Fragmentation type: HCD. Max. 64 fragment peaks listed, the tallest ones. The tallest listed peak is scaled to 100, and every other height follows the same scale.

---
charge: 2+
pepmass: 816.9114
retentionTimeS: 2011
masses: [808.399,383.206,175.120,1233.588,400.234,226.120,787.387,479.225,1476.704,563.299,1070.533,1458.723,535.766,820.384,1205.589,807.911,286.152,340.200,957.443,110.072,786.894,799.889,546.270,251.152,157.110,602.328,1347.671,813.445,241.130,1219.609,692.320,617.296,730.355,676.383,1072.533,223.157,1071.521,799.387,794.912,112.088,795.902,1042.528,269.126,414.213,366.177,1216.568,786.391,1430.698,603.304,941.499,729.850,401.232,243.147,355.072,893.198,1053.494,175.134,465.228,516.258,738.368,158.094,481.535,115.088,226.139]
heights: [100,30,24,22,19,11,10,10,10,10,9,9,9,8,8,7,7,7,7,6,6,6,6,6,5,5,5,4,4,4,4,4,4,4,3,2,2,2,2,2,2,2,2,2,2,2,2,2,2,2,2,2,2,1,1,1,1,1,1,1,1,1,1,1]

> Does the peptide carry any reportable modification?
No, none to report.

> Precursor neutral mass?
1631.808 Da, from (m/z − 1.00728) × 2.

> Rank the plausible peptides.
REQFMQHLYPQR [very strong]

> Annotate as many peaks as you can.
* 175.120 = y1
* 400.234 = y3
* 563.299 = y4
* 676.383 = y5
* 813.445 = y6
* 941.499 = y7
* 1072.533 = y8
* 1219.609 = y9
* 1347.671 = y10
* 1476.704 = y11
* 286.152 = b2
* 414.213 = b3
* 692.320 = b5
* 820.384 = b6
* 957.443 = b7
* 479.225 = b7++
* 1070.533 = b8
* 535.766 = b8++
* 1233.588 = b9
* 617.296 = b9++
* 1458.723 = b11
* 729.850 = b11++
* 157.110 = y1-H2O
* 158.094 = y1-NH3
* 383.206 = y3-NH3
* 546.270 = y4-NH3
* 730.355 = y11-NH3++
* 269.126 = b2-NH3
* 1053.494 = b8-NH3
* 1216.568 = b9-NH3
* 1042.528 = a8
* 1205.589 = a9
* 807.911 = precursor-H2O++
* 808.399 = precursor-NH3++
* 223.157 = int(HL-CO)
* 226.120 = int(PQ)
* 251.152 = int(HL)
* 110.072 = immonium H
* 112.088 = immonium R-NH3

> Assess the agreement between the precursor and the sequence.
Calc. m/z 816.9068, error +5.6 ppm.

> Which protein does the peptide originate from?
tRNA wybutosine-synthesizing protein 5 (TYW5, A2RUC4), residues 16 to 27.